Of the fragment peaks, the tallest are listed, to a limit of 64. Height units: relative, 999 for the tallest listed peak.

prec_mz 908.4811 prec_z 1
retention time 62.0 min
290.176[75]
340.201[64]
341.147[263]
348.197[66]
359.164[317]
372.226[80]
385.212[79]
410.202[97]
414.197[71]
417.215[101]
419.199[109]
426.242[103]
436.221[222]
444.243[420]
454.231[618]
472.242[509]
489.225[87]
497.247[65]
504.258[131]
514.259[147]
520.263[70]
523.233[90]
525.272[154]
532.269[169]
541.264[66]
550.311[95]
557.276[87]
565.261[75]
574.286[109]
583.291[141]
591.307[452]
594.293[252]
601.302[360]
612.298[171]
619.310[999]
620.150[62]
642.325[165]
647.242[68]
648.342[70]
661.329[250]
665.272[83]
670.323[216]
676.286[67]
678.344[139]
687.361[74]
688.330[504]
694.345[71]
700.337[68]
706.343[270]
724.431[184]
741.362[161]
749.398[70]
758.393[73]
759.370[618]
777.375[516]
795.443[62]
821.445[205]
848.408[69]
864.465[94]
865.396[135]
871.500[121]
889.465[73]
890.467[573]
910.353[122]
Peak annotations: b6 (619.310), b8-H2O (759.370), b5-H2O (454.231), precursor-H2O (890.467), b8 (777.375), b5 (472.242), b7-H2O (688.330), a6 (591.307), a5 (444.243), b6-H2O (601.302), b4 (359.164), b7 (706.343), b4-H2O (341.147), y8 (821.445), a7 (678.344), y5 (550.311), int. PSSL (385.212), y3 (290.176), int. SLF (348.197)
Matches:
* SPSSLFSAL - 95%
Theoretical neutral mass: 907.4651 Da
Precursor mass error: +9.6 ppm
Matched intensity: 59%
Bond coverage: 6 of 8
Observed mass: 907.474 Da
Residues whose order the peaks leave open: P2-S4

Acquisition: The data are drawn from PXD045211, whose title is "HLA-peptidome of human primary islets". The sample analysed here came from Homo sapiens. Conditions of this sample: material: pancreatic islets; clinical group: non-diabetic donor; treatment: none (untreated); extract: HLA class I-bound peptides (W6/32 immunoprecipitation). The peptides were not produced by a protease digestion step. The spectra were recorded on timsTOF SCP.